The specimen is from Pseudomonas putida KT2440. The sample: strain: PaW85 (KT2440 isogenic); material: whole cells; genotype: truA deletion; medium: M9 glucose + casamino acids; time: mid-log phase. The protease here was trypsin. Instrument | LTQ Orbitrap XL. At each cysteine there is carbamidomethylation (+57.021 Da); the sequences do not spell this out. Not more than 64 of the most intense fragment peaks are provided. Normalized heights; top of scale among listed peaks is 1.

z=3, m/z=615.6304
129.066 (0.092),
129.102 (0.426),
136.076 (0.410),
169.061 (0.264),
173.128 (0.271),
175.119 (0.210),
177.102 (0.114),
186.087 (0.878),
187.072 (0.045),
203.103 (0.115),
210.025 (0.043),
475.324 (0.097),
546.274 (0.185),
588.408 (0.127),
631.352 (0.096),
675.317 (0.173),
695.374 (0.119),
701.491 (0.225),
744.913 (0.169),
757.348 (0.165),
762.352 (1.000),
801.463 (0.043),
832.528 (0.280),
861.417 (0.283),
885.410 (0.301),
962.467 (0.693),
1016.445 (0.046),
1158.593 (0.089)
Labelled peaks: y1 175.119, y4 546.274, y5 675.317, y6 762.352, y7 861.417, y8 962.467, y10 1158.593, b2 186.087, b2-NH3 169.061, GE internal 187.072
Plausible peptides:
#1 GQIGESDPVTVSENAWR - 99%
PTMs: none | Elemental formula: C78H121N23O29 | Monoisotopic mass: 1843.8701 Da | Intensity explained: 55% | Cleavages seen: 8 of 16 | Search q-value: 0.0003 | Neutral mass: 1843.869 Da | Stretches of unproven order: G1-Q2, I3-D7, P8-V9, N14-W16